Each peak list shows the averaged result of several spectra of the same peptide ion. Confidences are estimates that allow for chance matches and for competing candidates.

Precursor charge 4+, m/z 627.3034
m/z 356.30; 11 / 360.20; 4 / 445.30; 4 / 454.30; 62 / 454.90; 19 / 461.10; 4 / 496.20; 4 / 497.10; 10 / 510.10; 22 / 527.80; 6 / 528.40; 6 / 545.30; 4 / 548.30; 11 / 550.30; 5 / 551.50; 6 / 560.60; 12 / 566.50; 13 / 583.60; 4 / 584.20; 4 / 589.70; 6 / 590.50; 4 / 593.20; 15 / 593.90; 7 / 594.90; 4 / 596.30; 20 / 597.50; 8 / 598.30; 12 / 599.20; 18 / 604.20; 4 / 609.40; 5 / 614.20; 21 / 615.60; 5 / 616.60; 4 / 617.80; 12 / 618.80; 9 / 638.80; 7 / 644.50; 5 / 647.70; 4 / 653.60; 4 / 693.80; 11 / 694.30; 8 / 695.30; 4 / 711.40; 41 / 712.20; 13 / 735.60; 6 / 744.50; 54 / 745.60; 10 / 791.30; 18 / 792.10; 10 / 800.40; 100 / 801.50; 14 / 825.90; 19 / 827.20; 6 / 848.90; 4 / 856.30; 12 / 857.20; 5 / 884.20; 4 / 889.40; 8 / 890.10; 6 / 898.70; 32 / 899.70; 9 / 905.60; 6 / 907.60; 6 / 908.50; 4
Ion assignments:
ion	m/z
y6++	356.30
y3	360.20
y8++	454.30
y5	548.30
b14+++	566.50
a5	598.30
b10++	638.80
y12++	693.80
y6	711.40
y13++	744.50
b13++	800.40
y14++	825.90
b14++	848.90
b7	856.30
b7 isotope	857.20
b15++	898.70
y8	907.60
y8 isotope	908.50
Top candidate: HM(+15.99)LVEDDYTRPPEPVYSTVNK - 99%
Modified residues: oxidation on M2
Chemical formula: C110H168N28O37S
Explained intensity: 51%
Backbone bonds with an ion: 9 of 20
From protein: Disks large homolog 2 (Dlg2, Q63622)
Species: Rattus norvegicus

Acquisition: This sample is of Rattus norvegicus origin. Acquired with CID fragmentation. Fragment m/z values are accurate only to about 0.5.